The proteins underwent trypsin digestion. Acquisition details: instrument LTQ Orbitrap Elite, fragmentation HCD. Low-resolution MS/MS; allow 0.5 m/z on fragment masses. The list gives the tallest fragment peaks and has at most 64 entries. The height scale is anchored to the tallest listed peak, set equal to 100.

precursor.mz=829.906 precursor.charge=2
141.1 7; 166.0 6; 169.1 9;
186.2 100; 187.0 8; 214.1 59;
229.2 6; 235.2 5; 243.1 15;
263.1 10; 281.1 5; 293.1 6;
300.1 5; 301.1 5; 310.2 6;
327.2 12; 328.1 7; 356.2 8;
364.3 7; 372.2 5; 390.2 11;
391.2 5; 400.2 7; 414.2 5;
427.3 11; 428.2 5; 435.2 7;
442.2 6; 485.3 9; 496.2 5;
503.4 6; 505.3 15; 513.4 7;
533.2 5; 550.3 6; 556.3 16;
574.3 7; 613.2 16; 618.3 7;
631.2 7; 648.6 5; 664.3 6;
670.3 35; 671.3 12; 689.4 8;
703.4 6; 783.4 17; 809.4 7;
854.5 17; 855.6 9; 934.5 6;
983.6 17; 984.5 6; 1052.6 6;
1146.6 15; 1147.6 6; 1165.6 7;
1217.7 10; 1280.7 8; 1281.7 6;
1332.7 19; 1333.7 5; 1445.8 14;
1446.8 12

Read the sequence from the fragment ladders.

Neutral precursor mass: 1657.797 Da, from m/z 829.906 at charge 2+.

Starting from water plus a proton (19.018), the y series reads from the C-terminus:
y1 166.0: +147.0 = F
y2 281.1: +115.1 = D
y3 428.2: +147.1 = F
y4 556.3: +128.1 = K/Q
y5 613.2: +56.9 = G
y6 670.3: +57.1 = G
y7 783.4: +113.1 = L/I
y8 854.5: +71.1 = A
y9 983.6: +129.1 = E
y10 1146.6: +163.0 = Y
y11 1217.7: +71.1 = A
y12 1332.7: +115.0 = D
y13 1445.8: +113.1 = L/I
From: last y ion; to: whole peptide (MH+); difference: 213.0 = possibly G + R, or N + V (order not shown)

b ladder as read from the N-terminus, with a proton (1.007) as the base:
b2 214.1: +213.1 = possibly G + R, or N + V (order not shown)
b3 327.2: +113.1 = L/I
b4 442.2: +115.0 = D
b5 513.4: +71.2 = A

Together the steps give [213.1]LDAYEALGG(K/Q)FDF, with each open stretch written as its mass. I and L are not distinguished.

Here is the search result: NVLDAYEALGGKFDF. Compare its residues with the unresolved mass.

213.1 Da is NV, whose residues add up to 213.111.
Whole peptide: calculated 1657.799 Da, measured 1657.797.

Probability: 0.99
Matched peaks:
  166.0 y1
  281.1 y2
  428.2 y3
  556.3 y4
  613.2 y5
  670.3 y6
  783.4 y7
  854.5 y8
  983.6 y9
  1146.6 y10
  1217.7 y11
  1332.7 y12
  1445.8 y13
  214.1 b2
  327.2 b3
  442.2 b4
  513.4 b5
  263.1 y2-18
  310.2 b3-17
  496.2 b5-17
  186.2 a2
  414.2 a4
  485.3 a5
  671.3 y6 iso1
  855.6 y8 iso1
  984.5 y9 iso1
  1147.6 y10 iso1
  1333.7 y12 iso1
  1446.8 y13 iso1